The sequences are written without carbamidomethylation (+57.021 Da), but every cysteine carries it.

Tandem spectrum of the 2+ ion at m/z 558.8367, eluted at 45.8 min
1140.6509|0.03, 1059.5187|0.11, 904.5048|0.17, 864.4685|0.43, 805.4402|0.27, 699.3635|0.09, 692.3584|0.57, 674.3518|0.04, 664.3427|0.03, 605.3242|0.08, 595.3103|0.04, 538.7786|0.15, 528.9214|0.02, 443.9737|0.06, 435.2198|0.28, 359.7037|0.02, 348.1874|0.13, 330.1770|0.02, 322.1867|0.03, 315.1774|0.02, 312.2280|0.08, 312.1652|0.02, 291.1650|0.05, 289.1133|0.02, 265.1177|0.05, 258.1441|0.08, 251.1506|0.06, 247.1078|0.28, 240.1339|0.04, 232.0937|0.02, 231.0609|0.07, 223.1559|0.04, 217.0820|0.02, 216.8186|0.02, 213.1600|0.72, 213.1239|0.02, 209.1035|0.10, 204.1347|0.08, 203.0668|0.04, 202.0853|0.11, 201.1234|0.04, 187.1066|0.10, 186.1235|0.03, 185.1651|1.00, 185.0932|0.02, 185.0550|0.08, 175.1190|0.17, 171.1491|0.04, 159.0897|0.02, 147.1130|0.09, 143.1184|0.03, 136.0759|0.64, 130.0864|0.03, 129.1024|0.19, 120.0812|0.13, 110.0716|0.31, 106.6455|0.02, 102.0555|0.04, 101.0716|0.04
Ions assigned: y1 +K (147.1130), y2 +G (204.1347), y3 +S (291.1650), y4 +G (348.1874), y5 +S (435.2198), y7 +GL (605.3242), y8 +S (692.3584), y9 +I (805.4402), y10 +V (904.5048), b2 +LV (213.1600), b3 +V (312.2280), y1-H2O (129.1024), y1-NH3 (130.0864), y2-H2O (186.1235), y2-NH3 (187.1066), y4-H2O (330.1770), y8-H2O (674.3518), a2 (185.1651), int(IS) (201.1234), int(SGS) (232.0937), int(ISG-H2O) (240.1339), int(ISG) (258.1441), int(SGSG) (289.1133)
Peptide call: LVVISGLSGSGK - 99%
Calculated monoisotopic mass: 1115.6550 Da
Precursor mass error: +3.4 ppm
Explained intensity: 55%
Cleavages seen: 9 of 11
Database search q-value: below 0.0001
Measured neutral mass: 1115.659 Da
Order not fixed by the main ion series: L1-V2, G6-L7

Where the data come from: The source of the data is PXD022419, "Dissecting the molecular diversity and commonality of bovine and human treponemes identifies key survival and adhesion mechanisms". Conditions of this sample: material: cell pellet. Proteolysis: trypsin. Instrument of acquisition: Q Exactive.